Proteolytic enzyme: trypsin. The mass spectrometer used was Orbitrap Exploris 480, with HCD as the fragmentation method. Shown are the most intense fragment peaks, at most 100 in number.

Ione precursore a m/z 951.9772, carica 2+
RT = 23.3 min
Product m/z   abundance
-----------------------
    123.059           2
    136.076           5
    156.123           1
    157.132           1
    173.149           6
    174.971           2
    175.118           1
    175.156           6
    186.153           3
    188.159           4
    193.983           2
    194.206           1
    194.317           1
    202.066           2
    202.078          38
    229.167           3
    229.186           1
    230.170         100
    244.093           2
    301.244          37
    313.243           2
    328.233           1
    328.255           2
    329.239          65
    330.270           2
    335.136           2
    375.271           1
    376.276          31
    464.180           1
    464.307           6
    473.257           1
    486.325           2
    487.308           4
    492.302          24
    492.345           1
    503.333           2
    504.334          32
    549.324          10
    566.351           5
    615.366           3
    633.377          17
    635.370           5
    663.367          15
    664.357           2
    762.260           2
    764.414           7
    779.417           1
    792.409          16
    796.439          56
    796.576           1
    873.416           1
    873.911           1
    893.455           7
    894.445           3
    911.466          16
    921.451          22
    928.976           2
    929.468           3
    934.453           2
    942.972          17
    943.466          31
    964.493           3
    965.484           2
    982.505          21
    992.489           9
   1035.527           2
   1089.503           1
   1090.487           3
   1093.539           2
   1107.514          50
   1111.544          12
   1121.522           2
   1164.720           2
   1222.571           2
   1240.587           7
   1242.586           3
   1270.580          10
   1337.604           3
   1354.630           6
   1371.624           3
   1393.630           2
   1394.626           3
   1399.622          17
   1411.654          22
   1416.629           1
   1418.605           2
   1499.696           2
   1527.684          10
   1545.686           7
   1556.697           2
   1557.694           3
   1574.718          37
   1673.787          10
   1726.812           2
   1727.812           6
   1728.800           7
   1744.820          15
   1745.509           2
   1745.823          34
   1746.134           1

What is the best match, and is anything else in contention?
1) (tmt)-VYGNEEADYEQK(tmt) 0.99

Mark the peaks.
tag ion 230.170 | b_1 329.239 | y_4 796.439 | b_8 1107.514 | y_11 1574.718 | a_1 301.244 | y_2 504.334 | p-NH3 2+ 943.466 | y_1 376.276 | b_2 492.302 | b_6 921.451 | y_10 1411.654 | y_6 982.505 | b_10 1399.622 | y_3 633.377 | p-H2O 2+ 942.972 | y_5 911.466 | b_5 792.409 | b_4 663.367 | y_7 1111.544 | b_3 549.324 | b_11 1527.684 | b_9 1270.580 | b_7 992.489 | y_5-H2O 893.455 | y_8 1240.587 | a_5 764.414 | y_9 1354.630 | a_2 464.307 | a_4 635.370 | Imm-Y 136.076 | y_2-NH3 487.308 | y_11-NH3 1557.694 | y_9-NH3 1337.604 | a_9 1242.586 | a_10 1371.624 | b_8-NH3 1090.487 | y_3-H2O 615.366 | y_10-NH3 1394.626 | y_6-H2O 964.493 | y_5-NH3 894.445 | y_7-H2O 1093.539 | y_8-H2O 1222.571 | y_2-H2O 486.325 | y_11-H2O 1556.697 | int. NE 244.093 | int. YGN 335.136 | y_6-NH3 965.484 | y_4-NH3 779.417 | b_8-H2O 1089.503 | int. YGNE 464.180

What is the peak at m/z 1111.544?
The m/z 1111.544 peak is y_7, meaning the last 7 residues (EADYEQK), charge 1+.

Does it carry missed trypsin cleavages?
The peptide contains none.